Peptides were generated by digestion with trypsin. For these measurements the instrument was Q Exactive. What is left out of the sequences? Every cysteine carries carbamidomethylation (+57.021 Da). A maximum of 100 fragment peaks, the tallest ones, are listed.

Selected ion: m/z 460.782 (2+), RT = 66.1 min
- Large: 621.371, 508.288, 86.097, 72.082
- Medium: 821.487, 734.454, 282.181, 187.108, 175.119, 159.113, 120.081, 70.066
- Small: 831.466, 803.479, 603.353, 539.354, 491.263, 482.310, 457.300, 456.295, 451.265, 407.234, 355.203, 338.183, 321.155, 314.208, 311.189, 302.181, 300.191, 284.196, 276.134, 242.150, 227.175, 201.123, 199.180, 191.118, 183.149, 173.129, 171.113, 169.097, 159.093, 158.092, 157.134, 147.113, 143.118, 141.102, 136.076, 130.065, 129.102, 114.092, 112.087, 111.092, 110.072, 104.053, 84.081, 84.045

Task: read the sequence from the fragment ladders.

The precursor, m/z 460.782 with charge state 2+, has neutral mass 919.549 Da.

The y ladder begins at 19.018 (water plus a proton) and is read from the C-terminus:
y1 175.119: +156.101 = R
y2 338.183: +163.064 = Y
y3 451.265: +113.082 = L/I
y4 508.288: +57.023 = G
y5 621.371: +113.083 = L/I
y6 734.454: +113.083 = L/I
y7 821.487: +87.033 = S
The whole peptide (MH+) lies 99.07 above the last y ion, matching V

Beginning at a proton (1.007), read the b ions from the N-terminus:
b2 187.108: +186.101 = a gap that could be S + V
b3 300.191: +113.083 = L/I

The matching peptide is VSLLGLYR; 919.549 Da is its calculated mass. The ladders do not distinguish L from I.

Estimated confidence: high, 99%
Ion assignments:
175.119  y1 +R
338.183  y2 +Y
451.265  y3 +L
508.288  y4 +G
621.371  y5 +L
311.189  y5 2+
734.454  y6 +L
821.487  y7 +S
187.108  b2 +VS
300.191  b3 +L
158.092  y1-NH3
321.155  y2-NH3
491.263  y4-NH3
803.479  y7-H2O
169.097  b2-H2O
282.181  b3-H2O
159.113  a2
143.118  internal-LG-CO
171.113  internal-LG
173.129  internal-SL-CO
199.180  internal-LL-CO
201.123  internal-SL
227.175  internal-LL
284.196  internal-LLG
314.208  internal-SLL
72.082  imm. V
86.097  imm. L/I
112.087  imm. R-NH3
136.076  imm. Y